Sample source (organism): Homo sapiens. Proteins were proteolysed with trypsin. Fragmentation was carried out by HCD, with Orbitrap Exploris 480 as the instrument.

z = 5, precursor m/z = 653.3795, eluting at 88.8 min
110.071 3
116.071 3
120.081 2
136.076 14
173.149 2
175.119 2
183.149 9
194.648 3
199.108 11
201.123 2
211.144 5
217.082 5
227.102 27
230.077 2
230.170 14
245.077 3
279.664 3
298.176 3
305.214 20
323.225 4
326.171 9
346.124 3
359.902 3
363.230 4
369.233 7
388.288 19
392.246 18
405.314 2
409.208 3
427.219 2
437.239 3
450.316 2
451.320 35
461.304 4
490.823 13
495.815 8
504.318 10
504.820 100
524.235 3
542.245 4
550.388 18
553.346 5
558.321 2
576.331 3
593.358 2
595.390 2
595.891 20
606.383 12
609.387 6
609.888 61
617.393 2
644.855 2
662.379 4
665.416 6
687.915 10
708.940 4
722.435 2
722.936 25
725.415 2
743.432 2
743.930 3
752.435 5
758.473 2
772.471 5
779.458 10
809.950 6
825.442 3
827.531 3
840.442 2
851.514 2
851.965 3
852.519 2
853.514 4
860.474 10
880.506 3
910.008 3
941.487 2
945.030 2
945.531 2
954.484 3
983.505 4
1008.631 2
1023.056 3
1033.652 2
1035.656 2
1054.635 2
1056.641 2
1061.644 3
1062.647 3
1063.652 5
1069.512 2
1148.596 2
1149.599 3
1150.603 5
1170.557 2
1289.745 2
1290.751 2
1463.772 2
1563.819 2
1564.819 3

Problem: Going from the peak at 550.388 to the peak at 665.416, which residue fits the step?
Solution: The gap equals 115.028 and corresponds to aspartate (D), which has a residue mass of 115.027.

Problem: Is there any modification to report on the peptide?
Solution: Yes; a TMTpro tag on the N-terminus, a TMTpro tag on K4, a TMTpro tag on K14 and a TMTpro tag on K18.

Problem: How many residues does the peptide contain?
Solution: It has 18 residues.

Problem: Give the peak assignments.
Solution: b4++ (504.82), b6++ (609.89), y1 (451.32), internal PE (227.10), b8++ (722.94), tag ion (305.21), b1 (392.25), y2 (550.39), immonium Y (136.08), y5++ (606.38), internal PE-CO (199.11), y4 (779.46), y6++ (687.92), y9++ (860.47), internal PL-CO (183.15), internal PEV (326.17), b4-H2O++ (495.82), y8++ (809.95), y3 (665.42), b9++ (772.47), y7++ (752.44), internal PL (211.14), b5++ (553.35), internal TD (217.08), internal PEVTD (542.25), internal K[TMTpro]ND (662.38), a2 (461.30), y12++ (1023.06), internal DE (245.08), internal TDE (346.12), y10++ (910.01), internal PLPE (437.24), b11++ (880.51), internal PSK[TMTpro]PL (827.53), y9-NH3++ (851.97), b3 (576.33), internal YK[TMTpro]ND (825.44), y7-NH3++ (743.93), b12++ 13C (945.53), internal PEVT (427.22), y7-H2O++ (743.43), internal ND (230.08), internal DEYK[TMTpro] (840.44), internal PSK[TMTpro] (617.39), internal EYK[TMTpro] (725.42), b4 (1008.63), internal VT (201.12), b12++ (945.03), b3-H2O (558.32)

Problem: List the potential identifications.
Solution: [TMTpro]-SPSK[TMTpro]PLPEVTDEYK[TMTpro]NDVK[TMTpro], 99%

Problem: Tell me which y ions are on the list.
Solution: y1, y2, y3, y4, y5, y6, y7, y8, y9, y10 and y12.

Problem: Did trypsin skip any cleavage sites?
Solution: After K14; 1 in total.